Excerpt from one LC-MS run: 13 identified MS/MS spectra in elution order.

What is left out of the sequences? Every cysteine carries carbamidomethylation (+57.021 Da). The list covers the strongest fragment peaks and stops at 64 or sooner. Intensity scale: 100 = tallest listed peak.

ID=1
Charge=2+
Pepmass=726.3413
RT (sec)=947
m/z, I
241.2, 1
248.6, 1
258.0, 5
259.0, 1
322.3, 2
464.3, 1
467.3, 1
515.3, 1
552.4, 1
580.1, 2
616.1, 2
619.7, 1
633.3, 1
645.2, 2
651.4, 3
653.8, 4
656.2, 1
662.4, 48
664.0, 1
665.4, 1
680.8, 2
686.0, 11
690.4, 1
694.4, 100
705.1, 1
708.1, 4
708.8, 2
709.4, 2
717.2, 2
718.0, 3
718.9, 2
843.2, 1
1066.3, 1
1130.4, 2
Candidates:
1. RAM[Oxidation]AVAQEQEM[Oxidation]R	0.90
Peak labels: 708.1 y5+, 322.3 y2+

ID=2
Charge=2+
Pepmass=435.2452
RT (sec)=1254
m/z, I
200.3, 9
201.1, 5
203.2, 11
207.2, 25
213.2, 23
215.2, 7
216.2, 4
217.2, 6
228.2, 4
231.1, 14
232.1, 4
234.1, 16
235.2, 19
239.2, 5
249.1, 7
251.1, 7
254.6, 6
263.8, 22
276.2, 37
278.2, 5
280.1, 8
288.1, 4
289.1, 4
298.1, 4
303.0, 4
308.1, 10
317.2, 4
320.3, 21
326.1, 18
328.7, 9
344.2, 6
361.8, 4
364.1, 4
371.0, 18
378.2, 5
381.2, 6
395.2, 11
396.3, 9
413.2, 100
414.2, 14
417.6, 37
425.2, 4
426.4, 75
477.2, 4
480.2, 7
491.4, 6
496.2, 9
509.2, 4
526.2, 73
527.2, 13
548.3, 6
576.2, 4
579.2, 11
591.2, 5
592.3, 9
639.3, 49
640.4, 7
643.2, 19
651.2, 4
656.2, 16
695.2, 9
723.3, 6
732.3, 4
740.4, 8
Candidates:
1. ETLLHTR	0.99
Peak labels: 413.2 y3+, 426.4 parent-H2O++, 526.2 y4+, 639.3 y5+, 276.2 y2+, 213.2 b2-H2O+, 263.8 y4++, 320.3 y5++, 371.0 y6++, 326.1 b3-H2O+, 414.2 y3+ M+1, 231.1 b2+, 527.2 y4+ M+1, 395.2 y3-H2O+, 203.2 a2+, 695.2 b6+, 740.4 y6+, 640.4 y5+ M+1, 344.2 b3+, 576.2 b5-H2O+

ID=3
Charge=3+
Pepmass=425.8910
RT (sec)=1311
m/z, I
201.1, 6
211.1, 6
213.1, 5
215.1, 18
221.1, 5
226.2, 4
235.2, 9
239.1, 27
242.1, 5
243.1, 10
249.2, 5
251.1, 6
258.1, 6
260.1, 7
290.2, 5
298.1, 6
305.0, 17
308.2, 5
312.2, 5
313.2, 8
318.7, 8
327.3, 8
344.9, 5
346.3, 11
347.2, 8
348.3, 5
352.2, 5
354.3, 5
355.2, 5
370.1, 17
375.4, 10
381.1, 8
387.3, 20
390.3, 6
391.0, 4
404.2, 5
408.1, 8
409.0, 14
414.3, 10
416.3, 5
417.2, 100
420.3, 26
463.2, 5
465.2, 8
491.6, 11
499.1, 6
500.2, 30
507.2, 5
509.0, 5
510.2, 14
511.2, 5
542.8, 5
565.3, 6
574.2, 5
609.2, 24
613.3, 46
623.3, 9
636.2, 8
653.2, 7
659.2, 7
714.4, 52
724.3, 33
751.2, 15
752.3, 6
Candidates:
1. KEEEHLYSIK	0.99
Peak labels: 370.1 b3-NH3+, 510.2 y4+, 243.1 y2-NH3+, 623.3 y5+, 465.2 b7++, 381.1 y6++, 260.1 y2+, 653.2 b5+, 258.1 b2+, 511.2 y4+ M+1, 574.2 y9++, 312.2 y5++

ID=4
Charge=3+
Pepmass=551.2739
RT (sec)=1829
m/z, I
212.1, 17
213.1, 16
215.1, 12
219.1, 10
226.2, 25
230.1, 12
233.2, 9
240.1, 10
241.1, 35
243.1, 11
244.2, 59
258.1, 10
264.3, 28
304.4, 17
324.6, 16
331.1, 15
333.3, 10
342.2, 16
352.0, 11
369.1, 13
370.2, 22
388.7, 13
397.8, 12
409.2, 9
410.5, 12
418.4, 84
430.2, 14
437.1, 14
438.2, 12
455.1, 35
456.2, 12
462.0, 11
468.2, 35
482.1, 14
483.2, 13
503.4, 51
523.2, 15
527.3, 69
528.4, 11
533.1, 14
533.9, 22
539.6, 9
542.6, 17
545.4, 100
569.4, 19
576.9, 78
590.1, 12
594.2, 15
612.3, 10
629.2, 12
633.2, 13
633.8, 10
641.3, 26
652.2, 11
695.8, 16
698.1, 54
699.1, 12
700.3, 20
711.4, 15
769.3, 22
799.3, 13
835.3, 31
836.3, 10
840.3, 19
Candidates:
1. QEELFAVHENPNPK	0.99
Peak labels: 545.4 parent-H2O+++, 418.4 y7++, 576.9 y10++, 244.2 y2+, 698.1 y6+ or y12++, 503.4 y9++, 455.1 y4+, 468.2 y8++, 835.3 y7+, 700.3 b6-H2O+, 569.4 y5+, 482.1 b4-H2O+, 633.2 y11++, 230.1 a2+, 629.2 b5-H2O+, 456.2 y4+ M+1, 258.1 b2+, 836.3 y7+ M+1, 409.2 b7++ or y7-H2O++

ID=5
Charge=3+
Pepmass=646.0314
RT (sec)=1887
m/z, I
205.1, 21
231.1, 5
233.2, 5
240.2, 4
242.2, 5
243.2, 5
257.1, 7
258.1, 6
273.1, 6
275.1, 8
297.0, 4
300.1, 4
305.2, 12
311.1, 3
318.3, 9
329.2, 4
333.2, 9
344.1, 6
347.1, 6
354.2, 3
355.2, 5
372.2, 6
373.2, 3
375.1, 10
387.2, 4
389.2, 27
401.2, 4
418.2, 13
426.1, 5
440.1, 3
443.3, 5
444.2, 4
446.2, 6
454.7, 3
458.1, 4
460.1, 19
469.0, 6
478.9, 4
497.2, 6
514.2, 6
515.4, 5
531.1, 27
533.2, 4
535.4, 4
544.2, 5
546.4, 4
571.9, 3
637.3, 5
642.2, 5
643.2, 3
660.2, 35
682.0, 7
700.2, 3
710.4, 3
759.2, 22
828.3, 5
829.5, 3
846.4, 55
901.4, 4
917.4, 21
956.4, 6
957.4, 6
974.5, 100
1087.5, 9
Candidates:
1. [Gln->pyro-Glu]-QIVLHPGAHVGAGAEAGIKK	0.90
Peak labels: 275.1 y2+, 682.0 y15++, 901.4 y10+, 710.4 b7-H2O+

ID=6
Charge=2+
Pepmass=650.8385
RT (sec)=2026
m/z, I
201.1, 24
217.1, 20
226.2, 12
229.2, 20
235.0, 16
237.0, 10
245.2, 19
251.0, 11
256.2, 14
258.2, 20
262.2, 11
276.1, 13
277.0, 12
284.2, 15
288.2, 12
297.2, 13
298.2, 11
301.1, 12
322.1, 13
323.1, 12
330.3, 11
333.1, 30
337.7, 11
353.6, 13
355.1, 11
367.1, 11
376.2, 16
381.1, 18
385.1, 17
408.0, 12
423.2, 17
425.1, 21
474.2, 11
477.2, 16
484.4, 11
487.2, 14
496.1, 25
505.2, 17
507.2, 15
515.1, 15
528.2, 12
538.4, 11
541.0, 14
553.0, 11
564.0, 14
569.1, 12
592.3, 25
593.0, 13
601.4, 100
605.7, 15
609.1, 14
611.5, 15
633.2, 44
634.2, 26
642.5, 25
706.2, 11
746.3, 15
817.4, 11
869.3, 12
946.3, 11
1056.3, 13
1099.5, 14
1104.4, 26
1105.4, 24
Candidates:
1. VPGTEALHYWK	0.99
Peak labels: 601.4 y10++, 633.2 y4+, 333.1 y2+, 1104.4 y9+, 496.1 y3+, 746.3 y5+, 226.2 a3+, 946.3 y7+, 355.1 b4+, 553.0 y9++, 817.4 y6+, 484.4 b5+

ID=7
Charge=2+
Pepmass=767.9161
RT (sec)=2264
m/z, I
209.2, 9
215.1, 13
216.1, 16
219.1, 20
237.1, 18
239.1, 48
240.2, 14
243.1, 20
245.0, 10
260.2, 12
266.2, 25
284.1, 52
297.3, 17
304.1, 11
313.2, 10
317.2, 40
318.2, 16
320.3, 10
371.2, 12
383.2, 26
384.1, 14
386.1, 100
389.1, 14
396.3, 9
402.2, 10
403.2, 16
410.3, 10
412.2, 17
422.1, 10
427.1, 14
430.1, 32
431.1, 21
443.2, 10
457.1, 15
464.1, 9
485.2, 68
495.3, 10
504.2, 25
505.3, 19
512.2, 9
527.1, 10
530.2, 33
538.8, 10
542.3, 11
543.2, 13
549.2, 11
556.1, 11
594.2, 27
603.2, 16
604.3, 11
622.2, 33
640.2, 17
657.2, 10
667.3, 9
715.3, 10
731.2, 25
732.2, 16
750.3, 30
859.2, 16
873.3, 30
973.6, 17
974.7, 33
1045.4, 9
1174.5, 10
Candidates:
1. AFTNQTSQNIIGIK	0.99
Peak labels: 317.2 y3+, 430.1 y4+, 750.3 b7+, 219.1 b2+, 243.1 y2-NH3+, 973.6 y9+, 260.2 y2+

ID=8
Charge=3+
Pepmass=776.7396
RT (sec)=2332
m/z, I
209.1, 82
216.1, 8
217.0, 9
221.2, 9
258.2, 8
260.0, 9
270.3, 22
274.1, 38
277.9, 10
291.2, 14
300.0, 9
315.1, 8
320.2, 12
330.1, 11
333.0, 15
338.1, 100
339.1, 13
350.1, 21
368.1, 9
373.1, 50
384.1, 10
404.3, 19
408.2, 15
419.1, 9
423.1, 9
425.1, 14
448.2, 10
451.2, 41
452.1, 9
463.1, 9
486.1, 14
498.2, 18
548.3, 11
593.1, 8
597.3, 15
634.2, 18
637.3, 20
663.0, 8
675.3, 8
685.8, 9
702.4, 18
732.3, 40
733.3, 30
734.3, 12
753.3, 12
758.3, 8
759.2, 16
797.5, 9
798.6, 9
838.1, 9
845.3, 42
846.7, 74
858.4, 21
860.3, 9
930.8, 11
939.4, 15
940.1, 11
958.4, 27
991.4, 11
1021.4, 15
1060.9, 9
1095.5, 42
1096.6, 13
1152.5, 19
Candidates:
1. AHELWPASQNVHIIGHISYR	0.98
Peak labels: 338.1 y2+ or b3+, 209.1 b2+, 846.7 y15++, 845.3 y7+, 1095.5 y9+, 451.2 b4+, 732.3 y6+, 958.4 y8+, 637.3 b5+, 939.4 y16++, 425.1 y3+, 1096.6 y9+ M+1, 753.3 y19+++ or y13-H2O++, 548.3 y9++, 452.1 b4+ M+1, 685.8 b12++, 675.3 y5+

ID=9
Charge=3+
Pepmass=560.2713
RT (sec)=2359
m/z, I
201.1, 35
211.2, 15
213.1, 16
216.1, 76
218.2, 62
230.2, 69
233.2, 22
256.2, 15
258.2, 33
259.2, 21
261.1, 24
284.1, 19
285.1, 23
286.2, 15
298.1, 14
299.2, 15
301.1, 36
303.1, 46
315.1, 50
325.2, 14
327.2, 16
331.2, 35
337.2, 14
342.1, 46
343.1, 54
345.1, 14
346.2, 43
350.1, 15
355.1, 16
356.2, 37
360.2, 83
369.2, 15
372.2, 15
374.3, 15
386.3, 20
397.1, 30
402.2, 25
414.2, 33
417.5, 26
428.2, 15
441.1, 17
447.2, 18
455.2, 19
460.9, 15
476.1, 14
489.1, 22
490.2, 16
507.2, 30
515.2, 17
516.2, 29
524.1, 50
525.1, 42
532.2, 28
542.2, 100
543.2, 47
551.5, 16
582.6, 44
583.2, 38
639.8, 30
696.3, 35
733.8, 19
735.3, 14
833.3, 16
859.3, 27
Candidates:
1. EASLNPSFHGYGPFR	0.90
Peak labels: 582.6 y10++, 201.1 b2+, 696.3 y6+, 639.8 y11++, 417.5 y7++, 515.2 b5+, 833.3 y7+, 350.1 b7++, 476.1 y4+

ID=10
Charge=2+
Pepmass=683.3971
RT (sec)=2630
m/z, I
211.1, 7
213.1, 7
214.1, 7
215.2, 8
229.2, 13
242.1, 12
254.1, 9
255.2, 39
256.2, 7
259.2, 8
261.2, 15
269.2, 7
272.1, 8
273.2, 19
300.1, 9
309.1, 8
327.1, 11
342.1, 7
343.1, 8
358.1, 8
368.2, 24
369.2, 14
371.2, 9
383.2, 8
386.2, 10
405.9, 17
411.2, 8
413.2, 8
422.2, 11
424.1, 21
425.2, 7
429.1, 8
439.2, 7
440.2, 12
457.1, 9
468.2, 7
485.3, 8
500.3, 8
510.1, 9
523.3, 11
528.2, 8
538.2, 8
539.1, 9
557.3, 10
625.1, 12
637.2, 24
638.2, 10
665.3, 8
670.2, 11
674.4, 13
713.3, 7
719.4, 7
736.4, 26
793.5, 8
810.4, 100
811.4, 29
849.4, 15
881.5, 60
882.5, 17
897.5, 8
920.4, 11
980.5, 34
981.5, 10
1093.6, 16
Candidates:
1. NGTLVAPPLTNLR	0.90
Peak labels: 810.4 y7+, 881.5 y8+, 255.2 b3-H2O+, 980.5 y9+, 811.4 y7+ M+1, 368.2 b4-H2O+, 273.2 b3+, 882.5 y8+ M+1, 405.9 y7++, 1093.6 y10+, 674.4 parent-H2O++, 386.2 b4+, 981.5 y9+ M+1, 457.1 a5+, 539.1 b6-NH3+, 485.3 b5+, 538.2 b6-H2O+, 528.2 a6+, 793.5 y7-NH3+, 358.1 a4+, 468.2 b5-NH3+, 713.3 y6+

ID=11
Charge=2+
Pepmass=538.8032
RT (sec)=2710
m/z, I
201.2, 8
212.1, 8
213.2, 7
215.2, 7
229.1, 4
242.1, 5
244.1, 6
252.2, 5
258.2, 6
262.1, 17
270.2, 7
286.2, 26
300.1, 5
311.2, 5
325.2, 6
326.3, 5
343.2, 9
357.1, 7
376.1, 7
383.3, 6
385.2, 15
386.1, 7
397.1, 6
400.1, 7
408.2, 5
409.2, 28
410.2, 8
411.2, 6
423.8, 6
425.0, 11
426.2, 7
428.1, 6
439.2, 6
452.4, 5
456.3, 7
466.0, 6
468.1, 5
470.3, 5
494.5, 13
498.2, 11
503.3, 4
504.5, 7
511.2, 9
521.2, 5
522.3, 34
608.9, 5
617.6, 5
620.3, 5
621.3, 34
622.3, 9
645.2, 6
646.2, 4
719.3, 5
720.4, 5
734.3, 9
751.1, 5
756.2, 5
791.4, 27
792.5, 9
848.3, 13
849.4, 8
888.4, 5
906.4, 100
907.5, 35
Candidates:
1. AVDGIVLFDK	0.99
Peak labels: 906.4 y8+, 907.5 y8+ M+1, 522.3 y4+, 621.3 y5+, 409.2 y3+, 791.4 y7+, 286.2 b3+, 262.1 y2+, 734.3 y6+, 343.2 b4+, 792.5 y7+ M+1, 622.3 y5+ M+1, 410.2 y3+ M+1, 456.3 b5+, 244.1 y2-H2O+, 258.2 a3+, 888.4 y8-H2O+, 503.3 y9++

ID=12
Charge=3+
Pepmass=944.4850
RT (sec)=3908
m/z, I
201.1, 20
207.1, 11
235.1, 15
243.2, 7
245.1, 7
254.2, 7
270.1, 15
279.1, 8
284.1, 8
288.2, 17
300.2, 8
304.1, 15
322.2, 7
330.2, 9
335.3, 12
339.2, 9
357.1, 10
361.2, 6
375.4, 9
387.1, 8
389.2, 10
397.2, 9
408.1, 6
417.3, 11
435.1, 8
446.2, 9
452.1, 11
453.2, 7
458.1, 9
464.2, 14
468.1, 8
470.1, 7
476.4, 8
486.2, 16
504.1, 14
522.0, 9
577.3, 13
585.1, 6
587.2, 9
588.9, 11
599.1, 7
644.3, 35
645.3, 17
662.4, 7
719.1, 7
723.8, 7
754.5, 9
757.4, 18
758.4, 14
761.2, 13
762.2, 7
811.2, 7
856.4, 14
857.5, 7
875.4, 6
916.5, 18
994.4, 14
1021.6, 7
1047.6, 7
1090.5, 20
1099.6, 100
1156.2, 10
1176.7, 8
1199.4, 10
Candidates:
1. AESFSIPIGVHTNQEAEFLALIEGMK	0.90
Peak labels: 644.3 y17+++, 201.1 b2+, 288.2 b3+, 270.1 b3-H2O+, 856.4 y8-H2O+, 464.2 y4+, 504.1 b5-H2O+, 994.4 y18++, 577.3 y5+, 761.2 y7+, 335.3 y3+, 417.3 b4-H2O+, 1199.4 y22++, 446.2 y4-H2O+, 435.1 b4+, 762.2 y7+ M+1, 1021.6 y9+

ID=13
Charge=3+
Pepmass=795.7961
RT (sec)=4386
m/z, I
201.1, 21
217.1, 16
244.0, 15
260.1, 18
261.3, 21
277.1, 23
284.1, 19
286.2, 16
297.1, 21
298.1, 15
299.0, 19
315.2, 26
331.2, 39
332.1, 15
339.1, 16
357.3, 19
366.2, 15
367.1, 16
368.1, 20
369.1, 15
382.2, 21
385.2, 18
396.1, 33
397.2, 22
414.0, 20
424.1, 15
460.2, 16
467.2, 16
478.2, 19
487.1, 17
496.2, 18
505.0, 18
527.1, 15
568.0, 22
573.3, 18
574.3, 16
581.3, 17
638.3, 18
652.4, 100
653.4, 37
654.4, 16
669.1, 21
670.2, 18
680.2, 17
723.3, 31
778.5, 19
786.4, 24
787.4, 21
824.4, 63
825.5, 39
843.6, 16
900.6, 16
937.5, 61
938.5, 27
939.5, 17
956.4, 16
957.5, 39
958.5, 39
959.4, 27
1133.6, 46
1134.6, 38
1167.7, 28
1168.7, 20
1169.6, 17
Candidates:
1. EANVALAWVLANPVLTAPIIGPR	0.90
Peak labels: 652.4 y6+, 824.4 y8+, 937.5 y9+, 1133.6 y11+, 825.5 y8+ M+1, 1134.6 y11+ M+1, 653.4 y6+ M+1, 396.1 b4-H2O+, 723.3 y7+, 938.5 y9+ M+1, 315.2 b3+, 201.1 b2+, 581.3 b6-NH3+

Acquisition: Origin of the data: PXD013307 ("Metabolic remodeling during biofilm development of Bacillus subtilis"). Sample organism: Bacillus subtilis subsp. subtilis NCIB 3610 = ATCC 6051 = DSM 10. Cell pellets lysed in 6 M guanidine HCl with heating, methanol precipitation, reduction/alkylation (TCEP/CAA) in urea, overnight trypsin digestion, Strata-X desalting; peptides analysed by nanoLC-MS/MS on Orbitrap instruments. Sample details: strain: NCIB 3610; material: pellicle biofilm cells; time: 28 h. The sample was digested using trypsin. Fragmentation used: HCD. MS2 resolution: low (0.5 m/z tolerance).